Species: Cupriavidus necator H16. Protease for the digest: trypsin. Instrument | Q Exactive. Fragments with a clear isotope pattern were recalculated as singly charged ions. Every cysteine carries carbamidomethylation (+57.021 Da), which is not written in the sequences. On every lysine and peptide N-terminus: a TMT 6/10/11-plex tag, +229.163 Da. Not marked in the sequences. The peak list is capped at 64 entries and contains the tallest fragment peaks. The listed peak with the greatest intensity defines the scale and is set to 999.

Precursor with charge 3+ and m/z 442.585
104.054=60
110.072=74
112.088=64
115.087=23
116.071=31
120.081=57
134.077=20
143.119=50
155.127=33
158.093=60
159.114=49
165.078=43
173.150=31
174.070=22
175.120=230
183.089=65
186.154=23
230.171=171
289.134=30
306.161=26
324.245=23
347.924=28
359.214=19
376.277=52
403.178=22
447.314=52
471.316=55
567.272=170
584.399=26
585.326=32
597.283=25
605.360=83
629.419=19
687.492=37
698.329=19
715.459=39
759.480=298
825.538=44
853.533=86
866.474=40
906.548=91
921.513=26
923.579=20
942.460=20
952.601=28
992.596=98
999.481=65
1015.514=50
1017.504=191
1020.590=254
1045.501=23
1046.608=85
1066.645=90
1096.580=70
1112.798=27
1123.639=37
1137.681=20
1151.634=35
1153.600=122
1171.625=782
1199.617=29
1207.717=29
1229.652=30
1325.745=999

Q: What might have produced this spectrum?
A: GKDFNMR (prob. 95%)

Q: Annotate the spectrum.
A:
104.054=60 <imm. M>
110.072=74 <unknown>
112.088=64 <imm. R-NH3>
115.087=23 <unknown>
116.071=31 <unknown>
120.081=57 <imm. F>
134.077=20 <unknown>
143.119=50 <unknown>
155.127=33 <unknown>
158.093=60 <y1-NH3>
159.114=49 <unknown>
165.078=43 <unknown>
173.150=31 <unknown>
174.070=22 <unknown>
175.120=230 <y1>
183.089=65 <unknown>
186.154=23 <unknown>
230.171=171 <tag ion>
289.134=30 <y2-NH3>
306.161=26 <y2>
324.245=23 <unknown>
347.924=28 <unknown>
359.214=19 <unknown>
376.277=52 <unknown>
403.178=22 <y3-NH3>
447.314=52 <unknown>
471.316=55 <unknown>
567.272=170 <y4>
584.399=26 <unknown>
585.326=32 <unknown>
597.283=25 <unknown>
605.360=83 <unknown>
629.419=19 <unknown>
687.492=37 <unknown>
698.329=19 <unknown>
715.459=39 <unknown>
759.480=298 <b3>
825.538=44 <unknown>
853.533=86 <unknown>
866.474=40 <unknown>
906.548=91 <b4>
921.513=26 <unknown>
923.579=20 <unknown>
942.460=20 <unknown>
952.601=28 <unknown>
992.596=98 <a5>
999.481=65 <unknown>
1015.514=50 <unknown>
1017.504=191 <unknown>
1020.590=254 <b5>
1045.501=23 <unknown>
1046.608=85 <unknown>
1066.645=90 <unknown>
1096.580=70 <unknown>
1112.798=27 <unknown>
1123.639=37 <a6>
1137.681=20 <unknown>
1151.634=35 <b6>
1153.600=122 <unknown>
1171.625=782 <unknown>
1199.617=29 <unknown>
1207.717=29 <unknown>
1229.652=30 <unknown>
1325.745=999 <prec>